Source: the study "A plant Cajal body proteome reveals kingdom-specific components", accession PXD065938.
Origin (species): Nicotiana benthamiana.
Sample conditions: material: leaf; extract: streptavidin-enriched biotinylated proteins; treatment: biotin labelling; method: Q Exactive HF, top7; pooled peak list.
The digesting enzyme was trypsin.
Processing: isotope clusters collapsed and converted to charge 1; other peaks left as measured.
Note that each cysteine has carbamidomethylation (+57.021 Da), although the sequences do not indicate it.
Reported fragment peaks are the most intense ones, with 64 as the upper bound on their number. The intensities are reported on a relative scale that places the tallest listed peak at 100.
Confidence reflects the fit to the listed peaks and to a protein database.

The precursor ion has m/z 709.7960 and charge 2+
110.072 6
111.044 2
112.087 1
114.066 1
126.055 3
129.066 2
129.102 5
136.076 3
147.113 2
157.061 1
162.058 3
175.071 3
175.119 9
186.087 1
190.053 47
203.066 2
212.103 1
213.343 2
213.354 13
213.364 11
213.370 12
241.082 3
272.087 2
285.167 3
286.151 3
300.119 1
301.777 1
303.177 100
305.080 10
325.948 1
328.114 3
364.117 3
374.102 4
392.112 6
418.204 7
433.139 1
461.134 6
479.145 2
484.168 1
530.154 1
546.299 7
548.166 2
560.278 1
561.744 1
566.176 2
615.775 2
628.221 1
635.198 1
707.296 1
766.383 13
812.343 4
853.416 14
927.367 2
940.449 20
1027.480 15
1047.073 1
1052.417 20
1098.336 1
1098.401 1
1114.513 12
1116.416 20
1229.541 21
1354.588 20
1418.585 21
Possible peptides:
- (ac)-M(ox)DSSSSGYKDQR	99%
Mods: acetylation on the N-terminus and oxidation on M1; Calculated monoisotopic mass: 1417.5780 Da; Precursor error: -0.4 ppm; Bond coverage: 10 of 11; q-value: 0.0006; From protein: Phototropin-2-like isoform X1 (LOC107764484, A0AC58TBF2); Precursor neutral mass: 1417.577 Da
Fragment ions: 175.119: y1, 303.177: y2, 418.204: y3, 546.299: y4, 766.383: y6, 853.416: y7, 940.449: y8, 1027.480: y9, 1114.513: y10, 1229.541: y11, 190.053: b1, 305.080: b2, 392.112: b3, 479.145: b4, 566.176: b5, 1116.416: b10, 285.167: y2-H2O, 286.151: y2-NH3, 241.082: b2-CH4SO, 328.114: b3-CH4SO, 374.102: b3-H2O, 461.134: b4-H2O, 548.166: b5-H2O, 635.198: b6-H2O, 1052.417: b10-CH4SO, 1098.401: b10-H2O, 162.058: a1, 364.117: a3, 1418.585: prec, 157.061: int. SS-H2O, 175.071: int. SS, 203.066: int. DS, 112.087: Imm-R-NH3, 136.076: Imm-Y